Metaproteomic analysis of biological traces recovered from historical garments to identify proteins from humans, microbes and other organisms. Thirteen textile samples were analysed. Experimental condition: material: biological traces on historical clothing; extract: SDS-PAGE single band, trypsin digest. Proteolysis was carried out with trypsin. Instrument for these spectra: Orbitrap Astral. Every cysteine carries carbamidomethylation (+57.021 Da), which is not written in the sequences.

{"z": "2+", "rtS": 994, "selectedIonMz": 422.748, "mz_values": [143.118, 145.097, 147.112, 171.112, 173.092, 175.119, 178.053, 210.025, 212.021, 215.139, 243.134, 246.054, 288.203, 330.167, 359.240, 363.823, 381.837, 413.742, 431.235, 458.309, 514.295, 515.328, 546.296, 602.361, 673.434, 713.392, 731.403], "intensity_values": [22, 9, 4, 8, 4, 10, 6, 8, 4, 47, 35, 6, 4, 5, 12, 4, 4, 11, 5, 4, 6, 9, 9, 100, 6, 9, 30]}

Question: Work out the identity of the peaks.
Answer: 175.119 y1 +R; 288.203 y2 +L; 359.240 y3 +A; 458.309 y4 +V; 515.328 y5 +G; 602.361 y6 +S; 731.403 y7 +E; 243.134 b2 +LE; 330.167 b3 +S; 713.392 y7-H2O; 215.139 a2; 413.742 prec-H2O^2+; 143.118 int(VA-CO); 171.112 int(VA)

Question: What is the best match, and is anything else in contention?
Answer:
1) LESGVALR 99%

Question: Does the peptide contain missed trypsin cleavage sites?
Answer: No site was missed.